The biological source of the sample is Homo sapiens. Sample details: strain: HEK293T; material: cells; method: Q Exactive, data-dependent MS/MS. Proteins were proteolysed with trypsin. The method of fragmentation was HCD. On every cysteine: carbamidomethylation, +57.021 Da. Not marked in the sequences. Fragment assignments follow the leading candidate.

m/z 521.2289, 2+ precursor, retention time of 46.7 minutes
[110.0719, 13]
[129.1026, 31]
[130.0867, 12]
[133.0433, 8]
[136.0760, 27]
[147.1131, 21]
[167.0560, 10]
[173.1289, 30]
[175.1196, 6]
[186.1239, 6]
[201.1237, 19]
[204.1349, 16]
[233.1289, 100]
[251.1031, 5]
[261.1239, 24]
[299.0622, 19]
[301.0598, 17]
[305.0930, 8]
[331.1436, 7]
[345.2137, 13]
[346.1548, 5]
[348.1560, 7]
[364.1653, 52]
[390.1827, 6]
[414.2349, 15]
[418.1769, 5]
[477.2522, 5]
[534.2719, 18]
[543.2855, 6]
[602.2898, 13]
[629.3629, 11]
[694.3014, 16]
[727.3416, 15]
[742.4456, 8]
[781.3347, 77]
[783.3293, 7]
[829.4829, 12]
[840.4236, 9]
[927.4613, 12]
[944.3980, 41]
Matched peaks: a2 = 233.1289; y7 = 781.3347; y3 = 364.1653; y8 = 944.3980; y1-H2O = 129.1026; Imm-Y = 136.0760; b2 = 261.1239; y1 = 147.1131; y5 = 534.2719; y6 = 694.3014; y2 = 204.1349; y1-NH3 = 130.0867; int. SCG = 305.0930; Imm-C(cam) = 133.0433; b3 = 348.1560; int. CGI = 331.1436; y2-H2O = 186.1239; int. SCGI = 418.1769; int. YS = 251.1031; y4 = 477.2522; y3-H2O = 346.1548
ID: PYSCGICGK
Certainty: 0.99
Other candidates: nothing close
Calculated mass: 1040.4419 Da
Mass error: +1.3 ppm
Matched intensity: 67%
Bonds covered: 8 of 8
From protein: Zinc finger and BTB domain-containing protein 24 (ZBTB24, O43167)
Protein positions: 461-469
Species: Homo sapiens